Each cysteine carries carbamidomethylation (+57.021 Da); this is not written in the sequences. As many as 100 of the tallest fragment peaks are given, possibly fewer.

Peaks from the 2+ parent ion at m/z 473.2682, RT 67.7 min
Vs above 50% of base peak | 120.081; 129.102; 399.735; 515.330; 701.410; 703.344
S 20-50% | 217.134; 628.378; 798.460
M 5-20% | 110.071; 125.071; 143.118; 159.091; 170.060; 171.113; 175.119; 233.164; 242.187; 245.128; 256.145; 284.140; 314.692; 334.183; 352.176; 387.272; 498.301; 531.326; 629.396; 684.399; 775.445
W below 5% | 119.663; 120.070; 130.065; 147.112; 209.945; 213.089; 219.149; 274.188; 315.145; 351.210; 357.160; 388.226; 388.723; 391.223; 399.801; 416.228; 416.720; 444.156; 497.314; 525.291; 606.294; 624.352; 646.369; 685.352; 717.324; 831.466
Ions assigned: F immonium (120.08); W immonium (159.09); y1 (175.12); a2 (217.13); b2 (245.13); int(PW-CO) (256.15); y2 (274.19); int(PW) (284.14); int(WQ) (315.15); y5++ (351.21); y3 (387.27); y6-NH3++ (391.22); y6++ (399.74); y4-NH3 (498.30); y4 (515.33); int(PWQLV) (624.35); y5 (701.41); y6 (798.46)
Proposed peptide: FPWQLVR
Reliability: almost certain
Close rivals: n/a
Modifications: none | Molecular formula: C47H68N12O9 | Theoretical neutral mass: 944.5232 Da | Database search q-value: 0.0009 | Protein match: Stromelysin-3 (Mmp11, Q02853) | Measured neutral mass: 944.522 Da

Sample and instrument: The material is from Mus musculus. Nuclear/cytoplasmic protein kit extraction, sonication, acetone precipitation, trypsin digestion, DTT/IAA; nanoLC (EASY-nLC 1200, 25 cm C18, 90 min gradient) on Orbitrap Exploris 480 with FAIMS (-45/-65 V), DDA top-25 HCD. The sample: material: primary myoblasts; genotype: floxed control (Tnf flox); time: 2 days differentiation; extract: cytoplasmic protein fraction. Enzyme: trypsin. Spectra were recorded on Orbitrap Exploris 480 using HCD fragmentation.